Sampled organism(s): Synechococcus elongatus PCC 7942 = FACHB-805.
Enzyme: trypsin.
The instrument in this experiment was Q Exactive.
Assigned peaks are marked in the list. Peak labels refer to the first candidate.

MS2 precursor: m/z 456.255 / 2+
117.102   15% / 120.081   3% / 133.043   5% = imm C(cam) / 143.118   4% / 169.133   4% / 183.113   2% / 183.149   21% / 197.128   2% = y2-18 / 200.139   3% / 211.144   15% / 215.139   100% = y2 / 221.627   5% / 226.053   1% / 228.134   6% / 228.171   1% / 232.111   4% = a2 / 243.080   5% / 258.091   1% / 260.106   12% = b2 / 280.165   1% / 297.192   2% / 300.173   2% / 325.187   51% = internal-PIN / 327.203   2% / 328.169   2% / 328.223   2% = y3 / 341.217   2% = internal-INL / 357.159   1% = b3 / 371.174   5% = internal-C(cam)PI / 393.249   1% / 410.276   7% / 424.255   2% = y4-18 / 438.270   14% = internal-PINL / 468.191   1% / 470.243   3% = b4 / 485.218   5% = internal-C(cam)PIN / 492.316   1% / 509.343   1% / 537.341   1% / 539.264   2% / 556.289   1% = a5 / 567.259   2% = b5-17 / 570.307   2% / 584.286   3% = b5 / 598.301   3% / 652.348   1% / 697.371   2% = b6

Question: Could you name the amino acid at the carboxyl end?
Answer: V, that is, valine.

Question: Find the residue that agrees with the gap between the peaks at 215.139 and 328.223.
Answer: The gap amounts to 113.084; the matching residue is leucine or isoleucine (L/I) at residue mass 113.084.

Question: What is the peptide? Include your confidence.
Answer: VC(cam)PINLPV (confidence 99%)

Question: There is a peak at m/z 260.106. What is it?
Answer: m/z 260.106 is identified as b2, representing the first 2 residues (VC), charge 1+.

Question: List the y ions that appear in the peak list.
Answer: y2 and y3.